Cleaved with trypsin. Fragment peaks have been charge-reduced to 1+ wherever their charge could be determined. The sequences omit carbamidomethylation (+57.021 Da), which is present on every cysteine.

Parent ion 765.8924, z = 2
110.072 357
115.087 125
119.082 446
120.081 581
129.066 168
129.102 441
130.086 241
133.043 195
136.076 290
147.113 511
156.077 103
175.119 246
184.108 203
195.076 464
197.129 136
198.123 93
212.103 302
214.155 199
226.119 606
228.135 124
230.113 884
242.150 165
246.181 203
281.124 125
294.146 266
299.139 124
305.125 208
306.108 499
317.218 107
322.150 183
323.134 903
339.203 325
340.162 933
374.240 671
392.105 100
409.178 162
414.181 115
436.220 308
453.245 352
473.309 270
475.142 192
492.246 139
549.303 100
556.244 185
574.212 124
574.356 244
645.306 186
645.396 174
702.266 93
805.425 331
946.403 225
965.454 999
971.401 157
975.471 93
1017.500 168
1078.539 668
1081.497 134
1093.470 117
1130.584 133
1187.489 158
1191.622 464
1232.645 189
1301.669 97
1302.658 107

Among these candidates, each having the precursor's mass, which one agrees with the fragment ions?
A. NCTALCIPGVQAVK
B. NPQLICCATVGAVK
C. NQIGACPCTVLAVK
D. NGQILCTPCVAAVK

The answer is NPQLICCATVGAVK, option B. Match counts for b and y ions: 3 for A, 14 for B, 3 for C and 3 for D.

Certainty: almost certain, 99%
Interpreted peaks: 147.113 [y1], 246.181 [y2], 317.218 [y3], 374.240 [y4], 473.309 [y5], 574.356 [y6], 645.396 [y7], 805.425 [y8], 965.454 [y9], 1078.539 [y10], 1191.622 [y11], 212.103 [b2], 340.162 [b3], 453.245 [b4], 129.102 [y1-H2O], 130.086 [y1-NH3], 1301.669 [y12-H2O], 1302.658 [y12-NH3], 195.076 [b2-NH3], 322.150 [b3-H2O], 323.134 [b3-NH3], 436.220 [b4-NH3], 549.303 [b5-NH3], 184.108 [a2], 129.066 [GA internal], 198.123 [PQ-CO internal], 214.155 [QL-CO internal], 226.119 [PQ internal], 228.135 [VGA internal], 242.150 [QL internal], 339.203 [PQL internal], 392.105 [CCA internal], 133.043 [imm(C(cam))]